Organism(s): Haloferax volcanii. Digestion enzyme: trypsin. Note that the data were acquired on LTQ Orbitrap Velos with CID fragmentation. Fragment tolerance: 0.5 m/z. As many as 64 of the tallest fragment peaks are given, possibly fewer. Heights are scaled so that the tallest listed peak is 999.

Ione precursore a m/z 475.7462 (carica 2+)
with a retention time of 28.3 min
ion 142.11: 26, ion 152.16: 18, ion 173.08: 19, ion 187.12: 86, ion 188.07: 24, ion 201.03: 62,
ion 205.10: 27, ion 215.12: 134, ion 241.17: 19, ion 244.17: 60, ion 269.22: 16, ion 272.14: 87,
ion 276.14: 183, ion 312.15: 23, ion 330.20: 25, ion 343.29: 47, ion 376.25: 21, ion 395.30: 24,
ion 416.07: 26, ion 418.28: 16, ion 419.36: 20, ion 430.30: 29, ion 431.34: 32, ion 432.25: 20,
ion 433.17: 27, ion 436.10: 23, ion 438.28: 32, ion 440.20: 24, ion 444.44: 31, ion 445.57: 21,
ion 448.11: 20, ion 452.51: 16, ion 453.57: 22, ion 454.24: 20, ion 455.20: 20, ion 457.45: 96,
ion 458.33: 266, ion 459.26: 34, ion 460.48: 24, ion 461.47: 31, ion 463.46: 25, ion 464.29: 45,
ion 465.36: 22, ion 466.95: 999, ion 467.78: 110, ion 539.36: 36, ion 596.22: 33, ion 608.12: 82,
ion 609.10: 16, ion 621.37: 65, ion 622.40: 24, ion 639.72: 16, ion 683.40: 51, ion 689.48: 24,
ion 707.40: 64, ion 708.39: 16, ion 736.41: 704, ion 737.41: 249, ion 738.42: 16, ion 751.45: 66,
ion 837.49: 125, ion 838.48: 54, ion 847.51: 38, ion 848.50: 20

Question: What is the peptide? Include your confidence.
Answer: LTDYDVPK
Probability correct: 0.99

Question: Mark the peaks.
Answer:
244.17,y(2)
343.29,y(3)
458.33,y(4)
621.37,y(5)
736.41,y(6)
837.49,y(7)
215.12,b(2)
330.20,b(3)
707.40,b(6)
440.20,y(4)-H2O
312.15,b(3)-H2O
187.12,a(2)
466.95,precursor-H2O++
459.26,y(4) iso1
622.40,y(5) iso1
708.39,b(6) iso1
737.41,y(6) iso1
838.48,y(7) iso1

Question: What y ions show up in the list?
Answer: y2, y3, y4, y5, y6 and y7.

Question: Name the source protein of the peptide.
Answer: Tryptophan synthase alpha chain (trpA, P18284), residues 195 to 202.

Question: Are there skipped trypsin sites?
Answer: Count: 0.

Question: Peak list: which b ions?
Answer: b2, b3 and b6.